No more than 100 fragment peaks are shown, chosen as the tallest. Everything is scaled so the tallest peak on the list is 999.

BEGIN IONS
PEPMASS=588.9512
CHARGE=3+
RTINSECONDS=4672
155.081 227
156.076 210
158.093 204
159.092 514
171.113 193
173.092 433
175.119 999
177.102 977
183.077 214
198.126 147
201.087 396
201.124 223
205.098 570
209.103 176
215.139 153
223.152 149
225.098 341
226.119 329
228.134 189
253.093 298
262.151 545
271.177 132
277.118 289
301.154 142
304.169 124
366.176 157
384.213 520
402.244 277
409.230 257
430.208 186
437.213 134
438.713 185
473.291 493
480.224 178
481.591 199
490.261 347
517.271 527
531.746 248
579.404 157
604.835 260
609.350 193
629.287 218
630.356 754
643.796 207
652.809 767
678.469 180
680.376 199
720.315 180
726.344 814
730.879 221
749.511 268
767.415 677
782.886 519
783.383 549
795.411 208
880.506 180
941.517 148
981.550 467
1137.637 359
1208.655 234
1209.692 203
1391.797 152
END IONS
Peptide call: EALFELADRDDVESR
Match confidence: 99%
Modified residues: none
Monoisotopic mass: 1763.8326 Da
Precursor error: -0.5 ppm
Cleavages seen: 9 of 14
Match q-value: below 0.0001
Taxon: Cupriavidus metallidurans
Measured neutral mass: 1763.832 Da
Interpreted peaks: {"175.12": "y1+", "726.34": "y12++", "652.81": "y11++", "783.38": "y13++ iso1", "262.15": "y2+", "782.89": "y13++", "173.09": "a2+", "201.09": "b2+", "490.26": "y4+", "531.75": "y9++", "629.29": "b11-H2O++", "183.08": "b2-H2O+", "643.80": "y11-H2O++", "158.09": "y1-NH3+", "438.71": "y7++", "720.32": "y6+"}

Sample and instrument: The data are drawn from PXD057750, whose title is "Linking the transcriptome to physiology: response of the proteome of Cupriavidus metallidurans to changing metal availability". The sample material stems from Cupriavidus metallidurans CH34. Experimental condition: medium: Tris-buffered mineral salt medium with sodium gluconate. The digesting enzyme was trypsin. The spectra come from Orbitrap Exploris 480, and fragmentation was by HCD.